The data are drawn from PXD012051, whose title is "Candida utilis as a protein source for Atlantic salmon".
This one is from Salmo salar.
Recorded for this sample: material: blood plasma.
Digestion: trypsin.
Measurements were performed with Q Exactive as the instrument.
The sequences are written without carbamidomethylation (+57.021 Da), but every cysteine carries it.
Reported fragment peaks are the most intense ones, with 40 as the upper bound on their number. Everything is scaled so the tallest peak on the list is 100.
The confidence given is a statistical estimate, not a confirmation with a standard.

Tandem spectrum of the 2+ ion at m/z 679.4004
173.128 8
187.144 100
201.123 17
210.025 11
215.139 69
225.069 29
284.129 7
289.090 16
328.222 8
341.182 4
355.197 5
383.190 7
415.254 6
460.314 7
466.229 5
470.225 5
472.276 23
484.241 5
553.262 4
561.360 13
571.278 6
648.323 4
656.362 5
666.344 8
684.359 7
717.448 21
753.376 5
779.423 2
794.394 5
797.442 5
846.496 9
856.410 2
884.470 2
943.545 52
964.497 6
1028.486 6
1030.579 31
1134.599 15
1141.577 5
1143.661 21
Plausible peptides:
  LTISPSLLGELSK, probability 75%
Precursor neutral mass: 1356.786 Da
Peak annotations: internal IS-CO 173.13, a2 187.14, internal IS 201.12, b2 215.14, b3 328.22, b4 415.25, y9 2+ 472.28, y8 846.50, y9 943.55, y10 1030.58, y11 1143.66